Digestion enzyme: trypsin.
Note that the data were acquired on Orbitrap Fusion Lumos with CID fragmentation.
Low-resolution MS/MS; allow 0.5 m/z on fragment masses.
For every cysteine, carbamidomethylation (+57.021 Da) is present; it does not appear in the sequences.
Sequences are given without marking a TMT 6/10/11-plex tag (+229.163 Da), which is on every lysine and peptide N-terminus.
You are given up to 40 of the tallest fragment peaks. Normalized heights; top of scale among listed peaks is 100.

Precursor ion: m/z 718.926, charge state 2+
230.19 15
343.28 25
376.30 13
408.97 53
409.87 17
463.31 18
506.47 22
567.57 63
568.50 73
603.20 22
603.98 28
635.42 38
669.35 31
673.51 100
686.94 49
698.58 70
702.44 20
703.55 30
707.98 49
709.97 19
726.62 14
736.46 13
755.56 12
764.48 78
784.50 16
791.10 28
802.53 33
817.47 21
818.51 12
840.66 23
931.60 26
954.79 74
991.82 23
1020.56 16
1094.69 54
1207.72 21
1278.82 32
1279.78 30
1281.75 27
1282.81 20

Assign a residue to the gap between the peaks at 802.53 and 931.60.
The residue mass of glutamate (E) is 129.04, which matches the gap of 129.07.

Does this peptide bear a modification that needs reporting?
No, there is none to report.

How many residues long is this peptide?
The peptide is 8 residues long.

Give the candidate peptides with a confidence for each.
{"LYEEPLSK": 0.99}

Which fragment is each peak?
343.28 is b1, 376.30 is y1, 463.31 is y2, 506.47 is b2, 635.42 is b3, 673.51 is y4, 709.97 is precursor-H2O 2+, 736.46 is a4, 764.48 is b4, 784.50 is y5-H2O, 802.53 is y5, 931.60 is y6, 1094.69 is y7

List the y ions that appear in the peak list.
y1, y2, y4, y5, y6 and y7.

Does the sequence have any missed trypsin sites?
The peptide contains none.

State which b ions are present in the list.
b1, b2, b3 and b4.